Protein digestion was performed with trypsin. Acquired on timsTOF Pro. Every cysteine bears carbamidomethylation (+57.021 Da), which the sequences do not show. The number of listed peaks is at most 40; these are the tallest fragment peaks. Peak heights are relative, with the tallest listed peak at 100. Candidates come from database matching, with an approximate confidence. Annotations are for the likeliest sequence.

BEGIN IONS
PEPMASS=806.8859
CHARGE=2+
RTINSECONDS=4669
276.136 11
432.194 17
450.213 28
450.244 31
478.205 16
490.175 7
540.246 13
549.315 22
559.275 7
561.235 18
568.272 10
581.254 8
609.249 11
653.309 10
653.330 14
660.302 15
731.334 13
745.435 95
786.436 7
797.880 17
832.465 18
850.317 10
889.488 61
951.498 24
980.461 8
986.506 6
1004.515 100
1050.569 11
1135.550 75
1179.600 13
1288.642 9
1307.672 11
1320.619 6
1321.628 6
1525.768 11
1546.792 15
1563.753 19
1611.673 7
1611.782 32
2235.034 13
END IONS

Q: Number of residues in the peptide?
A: Length: 14 residues.

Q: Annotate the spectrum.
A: 450.24 = y3 +FQR; 549.32 = y4 +V; 745.44 = y6 +PV; 832.47 = y7 +S; 889.49 = y8 +G; 1004.52 = y9 +D; 1135.55 = y10 +M; 568.27 = y10 2+; 1321.63 = y11 +W; 478.21 = b4; 609.25 = b5 +M; 986.51 = y9-H2O; 559.28 = y10-H2O 2+; 850.32 = b8-H2O; 450.21 = a4; 581.25 = a5; 797.88 = precursor-H2O 2+; 490.18 = int(GWMD)

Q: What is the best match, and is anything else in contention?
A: SFGWMDGSPVVFQR (confidence 0.99)